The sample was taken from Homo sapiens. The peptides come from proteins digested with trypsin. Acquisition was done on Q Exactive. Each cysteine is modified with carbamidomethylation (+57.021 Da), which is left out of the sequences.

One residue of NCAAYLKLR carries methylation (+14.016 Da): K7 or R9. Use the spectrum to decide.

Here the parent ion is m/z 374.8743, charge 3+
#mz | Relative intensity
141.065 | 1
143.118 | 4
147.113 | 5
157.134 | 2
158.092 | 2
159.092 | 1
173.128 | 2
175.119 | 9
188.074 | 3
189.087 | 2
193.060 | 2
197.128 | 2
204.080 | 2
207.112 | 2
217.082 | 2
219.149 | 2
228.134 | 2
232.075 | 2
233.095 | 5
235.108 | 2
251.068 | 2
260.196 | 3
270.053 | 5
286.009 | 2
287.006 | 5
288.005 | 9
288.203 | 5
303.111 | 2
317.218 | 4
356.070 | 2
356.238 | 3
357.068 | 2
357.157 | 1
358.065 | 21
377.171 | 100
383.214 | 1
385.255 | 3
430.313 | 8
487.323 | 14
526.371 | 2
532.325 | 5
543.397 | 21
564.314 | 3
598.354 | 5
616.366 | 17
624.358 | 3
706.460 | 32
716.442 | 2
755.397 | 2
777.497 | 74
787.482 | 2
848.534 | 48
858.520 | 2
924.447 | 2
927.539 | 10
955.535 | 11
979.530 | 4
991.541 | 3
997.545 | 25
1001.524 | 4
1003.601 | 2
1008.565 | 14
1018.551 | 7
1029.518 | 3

The ions y1 at 175.119 and y2 at 288.203 fit K7 and not R9. Site = K7; peptide = NCAAYLK(me)LR.

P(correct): 90%
Peak annotations:
y1	175.119
y2	288.203
y3	430.313
y4	543.397
y5	706.460
y6	777.497
y7	848.534
y8	1008.565
y1-NH3	158.092
y4-NH3	526.371
y8-NH3	991.541
int. CAA	303.111